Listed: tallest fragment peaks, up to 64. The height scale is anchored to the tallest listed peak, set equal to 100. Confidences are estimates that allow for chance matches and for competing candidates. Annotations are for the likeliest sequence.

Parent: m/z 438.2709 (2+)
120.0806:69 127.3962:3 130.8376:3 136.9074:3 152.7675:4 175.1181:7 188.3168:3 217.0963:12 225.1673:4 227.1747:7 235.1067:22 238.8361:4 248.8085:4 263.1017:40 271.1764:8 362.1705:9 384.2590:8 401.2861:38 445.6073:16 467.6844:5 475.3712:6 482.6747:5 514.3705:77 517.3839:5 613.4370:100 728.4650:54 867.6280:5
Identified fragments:
175.12 y1 +R
401.29 y3 +LL
514.37 y4 +I
613.44 y5 +V
728.47 y6 +D
263.10 b2 +FD
362.17 b3 +V
271.18 y2-17
384.26 y3-17
235.11 a2
227.17 int IL
120.08 imm F
Candidate: FDVILLR (0.99)
PTMs: none
Precursor mass error: -0.4 ppm
Share of listed intensity explained: 84%
Bond coverage: 5 of 6
From protein: Small ribosomal subunit protein uS4m (RPS4, Q31708)
Position in protein: 107-113
Taxon: Arabidopsis thaliana
Observed mass: 874.527 Da

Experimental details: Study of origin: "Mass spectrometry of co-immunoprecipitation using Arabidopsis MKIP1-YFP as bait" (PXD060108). The biological source of the sample is Arabidopsis thaliana. The digest was prepared with trypsin. The spectra were recorded on Q Exactive. Peaks come from MaxQuant's processed lists, in which most multiply charged fragments are given as 1+.